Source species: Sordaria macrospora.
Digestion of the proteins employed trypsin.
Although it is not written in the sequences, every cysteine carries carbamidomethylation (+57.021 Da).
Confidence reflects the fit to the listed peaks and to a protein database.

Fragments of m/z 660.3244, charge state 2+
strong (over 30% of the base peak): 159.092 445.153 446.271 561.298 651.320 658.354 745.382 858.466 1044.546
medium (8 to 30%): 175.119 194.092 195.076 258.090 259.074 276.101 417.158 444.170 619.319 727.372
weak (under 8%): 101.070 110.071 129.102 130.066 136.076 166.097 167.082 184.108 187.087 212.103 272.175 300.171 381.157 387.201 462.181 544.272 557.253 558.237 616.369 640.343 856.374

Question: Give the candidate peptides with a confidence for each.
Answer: QM[Oxidation]WLSPN[Deamidated]GTIR 99%

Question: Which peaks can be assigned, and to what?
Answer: a1 (101.070) | immonium W (159.092) | y1 (175.119) | b2-CH4SO (212.103) | b2-H2O (258.090) | b2-NH3 (259.074) | internal-WL-CO (272.175) | b2 (276.101) | internal-WL (300.171) | internal-WLS (387.201) | b3-H2O (444.170) | b3-NH3 (445.153) | y4 (446.271) | b3 (462.181) | y5-NH3 (544.272) | b4-H2O (557.253) | b4-NH3 (558.237) | y5 (561.298) | y6-H2O (640.343) | p-H2O++ (651.320) | y6 (658.354) | y7-H2O (727.372) | y7 (745.382) | y8 (858.466) | y9 (1044.546)